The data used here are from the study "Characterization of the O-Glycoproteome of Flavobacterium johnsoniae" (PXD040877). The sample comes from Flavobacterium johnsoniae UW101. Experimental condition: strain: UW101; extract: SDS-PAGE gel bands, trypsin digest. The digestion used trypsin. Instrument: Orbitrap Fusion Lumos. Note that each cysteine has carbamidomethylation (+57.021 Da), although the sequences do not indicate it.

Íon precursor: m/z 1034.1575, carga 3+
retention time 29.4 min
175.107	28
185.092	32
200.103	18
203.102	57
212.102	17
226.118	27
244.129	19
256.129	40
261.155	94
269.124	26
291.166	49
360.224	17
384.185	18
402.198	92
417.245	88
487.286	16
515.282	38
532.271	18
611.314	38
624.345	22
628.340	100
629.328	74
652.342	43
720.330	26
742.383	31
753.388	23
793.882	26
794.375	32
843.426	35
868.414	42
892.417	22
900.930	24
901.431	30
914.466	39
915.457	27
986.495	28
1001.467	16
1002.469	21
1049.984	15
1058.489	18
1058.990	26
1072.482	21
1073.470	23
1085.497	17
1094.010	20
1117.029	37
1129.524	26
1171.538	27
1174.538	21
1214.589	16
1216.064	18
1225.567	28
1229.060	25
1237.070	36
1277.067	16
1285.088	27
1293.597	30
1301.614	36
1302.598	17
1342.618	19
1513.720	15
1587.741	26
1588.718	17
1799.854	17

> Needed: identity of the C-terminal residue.
K (lysine).

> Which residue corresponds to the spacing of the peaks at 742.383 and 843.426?
The interval measures 101.043 and matches threonine (T), residue mass 101.048.

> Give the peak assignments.
y_2	261.155
y_3	360.224
y_4	417.245
y_6	628.340
y_7	742.383
y_8	843.426
y_9	914.466
y_21 2+	1117.029
y_22 2+	1174.538
y_24 2+	1293.597
b_2	203.102
b_4	402.198
b_5	515.282
b_6	652.342
b_7	753.388
b_8	868.414
b_11	1302.598
b_14	1587.741
b_14 2+	794.375
b_16 2+	900.930
b_18 2+	1001.467
b_19 2+	1058.489
b_20 2+	1094.010
b_21 2+	1129.524
b_23 2+	1237.070
b_25 2+	1342.618
y_2-NH3	244.129
y_6-NH3	611.314
y_23-H2O 2+	1216.064
y_24-NH3 2+	1285.088
b_2-H2O	185.092
b_3-H2O	256.129
b_4-H2O	384.185
b_16-NH3 2+	892.417
b_20-NH3 2+	1085.497
b_22-NH3 2+	1171.538
a_2	175.107
a_5	487.286
a_6	624.345
internal AQ	200.103
internal NP	212.102
internal PNG	269.124
b_16 2+ iso1	901.431
b_19 2+ iso1	1058.990

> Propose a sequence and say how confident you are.
TTAQIHTN[+0.9840]YRDGLDVNSNNAATNPNGVNK
Conf.: 0.99

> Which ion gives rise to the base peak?
m/z 628.340 represents y_6, namely the last 6 residues (PNGVNK), charge 1+.

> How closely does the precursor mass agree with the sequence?
Using the theoretical m/z of 1034.1608, one obtains an error of -3.2 ppm.

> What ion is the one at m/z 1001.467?
m/z 1001.467 is due to b_18 2+, that is, the first 18 residues (TTAQIHTNYRDGLDVNSN), charge 2+.

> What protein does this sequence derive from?
Outer membrane protein beta-barrel domain-containing protein (Fjoh_1311, A5FKD0), residues 254 to 282.